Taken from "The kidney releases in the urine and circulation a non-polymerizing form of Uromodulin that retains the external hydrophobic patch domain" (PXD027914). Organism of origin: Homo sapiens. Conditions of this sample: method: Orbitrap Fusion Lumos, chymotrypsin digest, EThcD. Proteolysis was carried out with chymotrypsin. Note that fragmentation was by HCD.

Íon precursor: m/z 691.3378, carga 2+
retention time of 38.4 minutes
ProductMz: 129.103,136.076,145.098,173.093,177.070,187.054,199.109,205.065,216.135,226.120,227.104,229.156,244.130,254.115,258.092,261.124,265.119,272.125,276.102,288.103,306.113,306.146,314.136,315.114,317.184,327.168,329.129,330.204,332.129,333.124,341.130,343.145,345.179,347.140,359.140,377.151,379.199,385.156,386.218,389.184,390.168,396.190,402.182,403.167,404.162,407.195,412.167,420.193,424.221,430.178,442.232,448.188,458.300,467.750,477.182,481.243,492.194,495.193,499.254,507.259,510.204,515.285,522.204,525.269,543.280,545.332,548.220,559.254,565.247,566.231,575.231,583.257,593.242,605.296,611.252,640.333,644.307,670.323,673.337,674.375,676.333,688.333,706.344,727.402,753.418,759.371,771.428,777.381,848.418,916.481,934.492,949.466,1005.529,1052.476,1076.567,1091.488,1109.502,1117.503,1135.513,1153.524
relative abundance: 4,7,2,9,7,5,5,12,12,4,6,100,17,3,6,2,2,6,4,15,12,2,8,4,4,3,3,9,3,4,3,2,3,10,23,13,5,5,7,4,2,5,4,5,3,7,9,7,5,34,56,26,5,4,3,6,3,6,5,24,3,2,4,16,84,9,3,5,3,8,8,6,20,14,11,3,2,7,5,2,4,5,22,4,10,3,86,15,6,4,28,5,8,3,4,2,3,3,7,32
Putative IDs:
1. TCTAAYPESKTPL | 0.99
Modified residues: none; Monoisotopic mass: 1380.6595 Da; Mass error: +1.1 ppm; Intensity explained: 74%; Source protein: Immunoglobulin heavy constant alpha 1 (IGHA1, P01876); Taxon: Homo sapiens; Order not shown by the fragments: T1-C2, P12-L13
Ions assigned: y2+ at 229.156 | y7+ at 771.428 | int(PESKT) at 543.280 | int(PESK) at 442.232 | b5-H2O+ at 430.178 | b11+ at 1153.524 | y8+ at 934.492 | b5+ at 448.188 | b4-H2O+ at 359.140 | b6-H2O+ at 593.242 | int(TAA) at 244.130 | b3-H2O+ at 288.103 | b4+ at 377.151 | b3+ at 306.113 | b2+ at 205.065 | int(SK) at 216.135 | b6+ at 611.252 | y7-H2O+ at 753.418 | int(CTAA) at 347.140 | y3+ at 330.204 | int(TA) at 173.093 | y5+ at 545.332 | y9+ at 1005.529 | int(PES) at 314.136 | a2+ at 177.070 | y7++ at 386.218 | a5+ at 420.193 | Y immonium at 136.076 | b11-H2O+ at 1135.513 | int(TAAY) at 407.195 | int(PE) at 227.104 | int(CTA-H2O) at 258.092 | a6+ at 583.257 | b2-H2O+ at 187.054 | y4+ at 458.300 | int(TP) at 199.109 | y8-H2O+ at 916.481 | int(TAA-H2O) at 226.120 | int(CTA) at 276.102 | y8++ at 467.750 | y10+ at 1076.567 | int(SKT) at 317.184 | b10+ at 1052.476 | int(ESK) at 345.179 | int(PESKTP) at 640.333 | int(ESK-H2O) at 327.168 | y6+ at 674.375 | int(YPE) at 390.168 | int(AAY) at 306.146 | int(TA-CO) at 145.098 | int(YP) at 261.124